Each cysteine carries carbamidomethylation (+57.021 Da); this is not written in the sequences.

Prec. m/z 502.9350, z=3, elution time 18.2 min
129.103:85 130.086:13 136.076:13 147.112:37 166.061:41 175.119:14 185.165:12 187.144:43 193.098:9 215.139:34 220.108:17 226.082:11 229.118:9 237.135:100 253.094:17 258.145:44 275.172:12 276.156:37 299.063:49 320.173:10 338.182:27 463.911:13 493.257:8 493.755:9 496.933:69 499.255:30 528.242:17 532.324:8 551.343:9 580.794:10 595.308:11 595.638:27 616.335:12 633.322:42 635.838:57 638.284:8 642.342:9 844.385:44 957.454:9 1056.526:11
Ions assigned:
147.112	y1
276.156	y2
528.242	y4
844.385	y7
957.454	y8
1056.526	y9
635.838	y11^2
237.135	b2
338.182	b3
616.335	b11^2
129.103	y1-H2O
130.086	y1-NH3
258.145	y2-H2O
638.284	y5-H2O
320.173	b3-H2O
532.324	b5-H2O
496.933	precursor-H2O^3
187.144	int(TI-CO)
215.139	int(TI)
253.094	int(HD)
Candidate: VHTIVISTQHDEK
Assignment confidence: almost certain
Source protein: S-adenosylmethionine synthase (metK, Q54F07); Organism: Dictyostelium discoideum

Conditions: The specimen is from Dictyostelium discoideum. Recorded for this sample: strain: AX3; genotype: wild type; treatment: immunoprecipitation with anti-O-Ser-fucose antibody; extract: anti-FOS immunoprecipitate. Protease used: trypsin. Data were collected with HCD fragmentation on Q Exactive Plus.